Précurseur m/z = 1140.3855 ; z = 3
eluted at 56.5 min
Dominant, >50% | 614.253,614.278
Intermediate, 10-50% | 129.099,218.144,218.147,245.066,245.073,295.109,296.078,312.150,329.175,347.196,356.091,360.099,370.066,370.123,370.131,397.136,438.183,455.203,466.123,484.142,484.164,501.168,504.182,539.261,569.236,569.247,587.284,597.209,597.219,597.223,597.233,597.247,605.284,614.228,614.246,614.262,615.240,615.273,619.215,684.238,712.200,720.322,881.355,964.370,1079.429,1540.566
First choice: MGT[Phospho]NDLPET[Phospho]TDDEEGDDDDDDDEDEEEAK (confidence 30%); alternatively MGT[Phospho]NDLPETT[Phospho]DDEEGDDDDDDDEDEEEAK (confidence 25%); alternatively another sequence or form (confidence 45%)
The site of the modification is ambiguous.
Assignments, assuming the first: 605.284 [y5], 614.262 [b6-H3PO4], 218.147 [y2], 347.196 [y3], 466.123 [b4-H2O], 501.168 [b5-H3PO4], 964.370 [y8]

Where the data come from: The sample analysed here came from Chlamydomonas reinhardtii. The sample was digested using trypsin. MS instrument: TripleTOF 5600.